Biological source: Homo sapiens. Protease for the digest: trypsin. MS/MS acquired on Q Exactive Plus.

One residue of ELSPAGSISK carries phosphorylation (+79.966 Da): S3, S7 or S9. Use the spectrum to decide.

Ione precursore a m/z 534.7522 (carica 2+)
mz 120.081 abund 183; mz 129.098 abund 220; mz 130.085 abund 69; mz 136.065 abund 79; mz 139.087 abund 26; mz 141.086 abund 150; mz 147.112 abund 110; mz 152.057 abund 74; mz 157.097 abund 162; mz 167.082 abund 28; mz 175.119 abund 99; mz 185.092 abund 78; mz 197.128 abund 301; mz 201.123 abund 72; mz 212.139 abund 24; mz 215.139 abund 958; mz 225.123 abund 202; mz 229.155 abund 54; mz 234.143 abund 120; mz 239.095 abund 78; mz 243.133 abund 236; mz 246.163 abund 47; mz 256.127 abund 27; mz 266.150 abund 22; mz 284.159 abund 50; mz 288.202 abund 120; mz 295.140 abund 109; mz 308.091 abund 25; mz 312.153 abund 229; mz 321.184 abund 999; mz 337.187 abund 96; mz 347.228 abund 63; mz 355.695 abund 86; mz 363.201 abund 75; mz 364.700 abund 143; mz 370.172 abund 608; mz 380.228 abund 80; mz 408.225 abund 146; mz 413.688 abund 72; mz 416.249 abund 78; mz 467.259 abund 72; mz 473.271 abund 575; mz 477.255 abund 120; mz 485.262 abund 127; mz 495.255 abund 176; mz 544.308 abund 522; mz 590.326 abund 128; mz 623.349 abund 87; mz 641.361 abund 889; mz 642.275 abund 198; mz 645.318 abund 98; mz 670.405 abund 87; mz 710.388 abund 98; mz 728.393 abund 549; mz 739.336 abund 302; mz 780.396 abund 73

The modified residue is S7: ELSPAGS(ph)ISK. The evidence from y2 at 234.143 and y3 at 347.228 fits S7 and not S9. S7 fits y7++ at 370.172 and y7 at 739.336; the alternative, S3, fails to.

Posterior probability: 0.99
Ions assigned:
130.085  y1-NH3
147.112  y1
157.097  internal-SP-CO
167.082  internal-SP-H2O
185.092  internal-SP
201.123  internal-LS
215.139  a2
225.123  b2-H2O
234.143  y2
243.133  b2
256.127  internal-SPA
312.153  b3-H2O
321.184  y7-H3PO4++
347.228  y3
364.700  y8-H3PO4++
370.172  y7++
413.688  y8++
416.249  y4-H3PO4
473.271  y5-H3PO4
544.308  y6-H3PO4
641.361  y7-H3PO4
728.393  y8-H3PO4
739.336  y7